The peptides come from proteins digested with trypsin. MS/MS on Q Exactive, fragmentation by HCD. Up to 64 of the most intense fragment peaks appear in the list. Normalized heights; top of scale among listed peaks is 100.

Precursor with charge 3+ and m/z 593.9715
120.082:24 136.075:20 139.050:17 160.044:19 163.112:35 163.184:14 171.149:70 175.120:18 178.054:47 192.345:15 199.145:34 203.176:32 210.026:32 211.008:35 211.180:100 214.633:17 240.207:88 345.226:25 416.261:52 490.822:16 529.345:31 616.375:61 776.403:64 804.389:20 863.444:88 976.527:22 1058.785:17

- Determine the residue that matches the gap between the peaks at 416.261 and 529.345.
  The gap equals 113.084 and corresponds to leucine or isoleucine (L/I), which has a residue mass of 113.084.

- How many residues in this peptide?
  18 amino acid residues.

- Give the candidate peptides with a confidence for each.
  VVYGGGAAEISC(cam)SLAVAR, probability 99%

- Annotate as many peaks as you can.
  136.075 (immonium Y); 171.149 (a(2)); 175.120 (y(1)); 199.145 (b(2)); 345.226 (y(3)); 416.261 (y(4)); 529.345 (y(5)); 616.375 (y(6)); 776.403 (y(7)); 804.389 (b(9)); 863.444 (y(8)); 976.527 (y(9))

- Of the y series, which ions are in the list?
  y1, y3, y4, y5, y6, y7, y8 and y9.

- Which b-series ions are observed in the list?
  b2 and b9.

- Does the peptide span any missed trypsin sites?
  Zero.

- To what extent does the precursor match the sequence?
  Theoretical m/z 593.9734; mass error -3.3 ppm.